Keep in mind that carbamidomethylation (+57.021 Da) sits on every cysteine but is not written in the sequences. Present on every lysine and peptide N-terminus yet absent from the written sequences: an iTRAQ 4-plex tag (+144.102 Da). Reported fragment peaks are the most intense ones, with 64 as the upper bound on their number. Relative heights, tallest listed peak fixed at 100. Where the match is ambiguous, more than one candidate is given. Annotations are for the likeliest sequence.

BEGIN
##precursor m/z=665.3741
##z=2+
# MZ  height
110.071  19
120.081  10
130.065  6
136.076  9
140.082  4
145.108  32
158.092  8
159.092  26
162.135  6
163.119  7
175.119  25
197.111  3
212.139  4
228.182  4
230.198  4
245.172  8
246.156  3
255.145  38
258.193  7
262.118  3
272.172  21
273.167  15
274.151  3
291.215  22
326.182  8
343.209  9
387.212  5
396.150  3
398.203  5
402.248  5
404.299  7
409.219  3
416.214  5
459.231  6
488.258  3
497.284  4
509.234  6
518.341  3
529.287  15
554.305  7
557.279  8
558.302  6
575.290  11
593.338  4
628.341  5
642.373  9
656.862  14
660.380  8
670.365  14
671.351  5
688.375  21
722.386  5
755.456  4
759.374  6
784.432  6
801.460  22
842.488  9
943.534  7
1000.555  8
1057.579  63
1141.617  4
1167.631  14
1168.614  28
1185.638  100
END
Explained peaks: 175.119 [y1], 272.172 [y2], 343.209 [y3], 529.287 [y4], 642.373 [y5], 755.456 [y6], 842.488 [y7], 943.534 [y8], 1000.555 [y9], 1057.579 [y10], 273.167 [b1], 387.212 [b3], 488.258 [b4], 575.290 [b5], 688.375 [b6], 801.460 [b7], 158.092 [y1-NH3], 255.145 [y2-NH3], 326.182 [y3-NH3], 557.279 [b5-H2O], 670.365 [b6-H2O], 671.351 [b6-NH3], 784.432 [b7-NH3], 245.172 [a1], 660.380 [a6], 656.862 [precursor-NH3++], 159.092 [W immonium], 145.108 [tag ion]
Shortlist:
1. QGGTSLIWAPR (confident)
Precursor error: +1.0 ppm | Intensity explained: 56% | Bonds covered: 10 of 10 | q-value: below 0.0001 | Protein: Cilia- and flagella-associated protein 44 (Cfap44, E9Q5M6) | Protein positions: 500-510 | Species: Mus musculus | Neutral mass: 1328.734 Da | Residues whose order the peaks leave open: none

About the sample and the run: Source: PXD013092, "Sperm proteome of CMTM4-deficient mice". Derived from Mus musculus. Sample details: material: sperm; itraq mix: Cmtm4 knockout and wild type. Protease used: trypsin. For these measurements the instrument was Q Exactive.